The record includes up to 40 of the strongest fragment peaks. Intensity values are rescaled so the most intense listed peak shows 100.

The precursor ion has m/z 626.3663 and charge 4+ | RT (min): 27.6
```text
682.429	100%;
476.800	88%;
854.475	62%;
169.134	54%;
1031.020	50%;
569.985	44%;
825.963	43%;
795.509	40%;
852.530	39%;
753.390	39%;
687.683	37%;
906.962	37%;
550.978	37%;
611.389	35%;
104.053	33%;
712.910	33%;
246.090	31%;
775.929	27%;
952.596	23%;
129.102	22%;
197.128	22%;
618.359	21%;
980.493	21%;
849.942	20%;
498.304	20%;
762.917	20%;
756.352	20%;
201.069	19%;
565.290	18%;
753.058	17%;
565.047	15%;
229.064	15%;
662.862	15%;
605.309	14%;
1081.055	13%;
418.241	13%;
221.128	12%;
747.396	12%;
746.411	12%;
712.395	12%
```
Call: DRLIIAIGPETQKDPTRPLQIK (prob. 90%)
PTMs: none
Formula: C111H192N32O33
Error: +1.3 ppm
Explained intensity: 51%
Bonds covered: 7 of 21
Precursor neutral mass: 2501.436 Da
Order taken from the database: D1-I4, P9-E10, T11-D14, P15-K22
Explained peaks: y1-H2O at 129.102 | y8(2+) at 476.800 | b4 at 498.304 | y14(3+) at 550.978 | y15(3+) at 569.985 | b5 at 611.389 | b6 at 682.429 | y12(2+) at 712.910 | b14(2+) at 775.929 | b7 at 795.509 | y14(2+) at 825.963 | b8 at 852.530 | y15(2+) at 854.475 | y8 at 952.596

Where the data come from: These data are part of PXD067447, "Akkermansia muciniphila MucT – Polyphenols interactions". The material is from Akkermansia muciniphila ATCC BAA-835. The sample: strain: MucT (ATCC BAA-835); material: cells; medium: basal medium; treatment: vehicle control; time: 12 h. The proteins were cleaved with trypsin. Peptides were fragmented with HCD and the spectra were recorded on Orbitrap Exploris 480.